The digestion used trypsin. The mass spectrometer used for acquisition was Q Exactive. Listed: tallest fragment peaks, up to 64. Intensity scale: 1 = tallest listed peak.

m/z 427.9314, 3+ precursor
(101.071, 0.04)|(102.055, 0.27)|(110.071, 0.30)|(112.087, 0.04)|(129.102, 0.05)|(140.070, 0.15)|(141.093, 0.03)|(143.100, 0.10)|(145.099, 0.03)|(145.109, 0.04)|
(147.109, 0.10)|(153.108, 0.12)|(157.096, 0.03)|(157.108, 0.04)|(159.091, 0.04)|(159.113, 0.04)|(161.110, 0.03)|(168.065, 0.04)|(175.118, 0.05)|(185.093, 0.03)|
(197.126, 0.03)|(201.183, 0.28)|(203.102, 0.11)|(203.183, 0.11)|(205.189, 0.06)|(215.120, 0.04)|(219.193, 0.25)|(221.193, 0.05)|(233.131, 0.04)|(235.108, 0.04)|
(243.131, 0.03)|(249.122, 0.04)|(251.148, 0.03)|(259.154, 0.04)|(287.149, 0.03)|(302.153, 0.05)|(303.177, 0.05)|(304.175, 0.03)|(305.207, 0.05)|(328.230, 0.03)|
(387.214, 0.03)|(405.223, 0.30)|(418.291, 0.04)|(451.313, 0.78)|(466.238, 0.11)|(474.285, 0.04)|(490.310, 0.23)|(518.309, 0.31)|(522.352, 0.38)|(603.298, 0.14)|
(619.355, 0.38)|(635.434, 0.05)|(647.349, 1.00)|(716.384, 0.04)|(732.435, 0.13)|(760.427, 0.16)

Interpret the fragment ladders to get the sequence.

Precursor m/z = 427.9314, charge = 3+, neutral mass = 1280.772 Da.

Reading from the C-terminal end, the y series starts at water plus a proton (19.018):
y1 451.313: +432.295 = K(+304.21)
y2 522.352: +71.039 = A
y3 635.434: +113.082 = L/I
Final y -> MH+: 646.35 = unidentified residues

b fragments, read from the N-terminus, starting with one proton (1.007):
b2 304.175: +303.168 = a gap that fits F + R (order open)
b3 405.223: +101.048 = T
b4 518.309: +113.086 = L/I
b5 647.349: +129.040 = E
b6 760.427: +113.078 = L/I
Gap between the last b ion and the whole peptide (MH+, less water): 503.34 = a gap that fits A + K(+304.21) (order open)

Result: [gap 303.168]TLELAK[iTRAQ8plex], incomplete where a mass is shown. Each L may be isoleucine.

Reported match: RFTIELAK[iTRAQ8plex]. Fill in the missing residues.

The gap of 303.168 is RF, calculated 303.170.
The whole peptide comes to 1280.776 Da, against 1280.772 measured.

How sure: confident
Ions assigned: y1 (451.313), y2 (522.352), y3 (635.434), b2 (304.175), b3 (405.223), b4 (518.309), b5 (647.349), b6 (760.427), b2-NH3 (287.149), b3-H2O (387.214), b4-NH3 2+ (251.148), a4 (490.310), a5 (619.355), a6 (732.435), IE internal (243.131), FT internal (249.122), imm E (102.055), imm R-NH3 (112.087)